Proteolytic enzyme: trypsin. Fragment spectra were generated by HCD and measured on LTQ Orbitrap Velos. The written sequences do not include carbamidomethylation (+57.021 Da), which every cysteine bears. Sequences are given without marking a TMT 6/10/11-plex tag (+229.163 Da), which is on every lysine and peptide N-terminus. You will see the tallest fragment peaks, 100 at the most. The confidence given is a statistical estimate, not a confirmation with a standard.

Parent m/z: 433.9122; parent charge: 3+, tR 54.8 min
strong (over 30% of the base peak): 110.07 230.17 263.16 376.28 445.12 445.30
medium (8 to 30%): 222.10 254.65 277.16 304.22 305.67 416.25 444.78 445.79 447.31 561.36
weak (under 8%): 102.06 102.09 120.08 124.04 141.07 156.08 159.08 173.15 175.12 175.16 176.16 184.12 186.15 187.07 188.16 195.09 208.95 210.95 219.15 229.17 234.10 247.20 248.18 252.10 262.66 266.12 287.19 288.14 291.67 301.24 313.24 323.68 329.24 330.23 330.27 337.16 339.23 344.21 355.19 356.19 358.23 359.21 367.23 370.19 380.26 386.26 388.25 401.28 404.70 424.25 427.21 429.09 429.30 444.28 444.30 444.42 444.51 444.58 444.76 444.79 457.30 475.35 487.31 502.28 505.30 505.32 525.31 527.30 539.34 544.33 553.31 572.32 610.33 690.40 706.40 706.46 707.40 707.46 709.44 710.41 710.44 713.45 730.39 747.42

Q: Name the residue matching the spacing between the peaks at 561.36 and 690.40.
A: The gap equals 129.04 and corresponds to glutamate (E), which has a residue mass of 129.04.

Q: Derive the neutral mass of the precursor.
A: Neutral mass: 1298.715 Da; formula: (m/z − 1.00728) × 3.

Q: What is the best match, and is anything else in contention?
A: WHGENAK
Assignment confidence: 0.99

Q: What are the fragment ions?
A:
intact tag	230.17
Imm-H	110.07
y1	376.28
b2++	277.16
y2	447.31
y3	561.36
b1	416.25
b3++	305.67
a1	388.25
y3-NH3	544.33
Imm-E	102.06
b2	553.31
a2	525.31
b4++	370.19
y5	747.42
b3	610.33
y4	690.40
b5++	427.21
y2-H2O	429.30
y5-NH3	730.39

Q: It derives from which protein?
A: Semenogelin-1 (SEMG1, P04279), residues 398 to 404.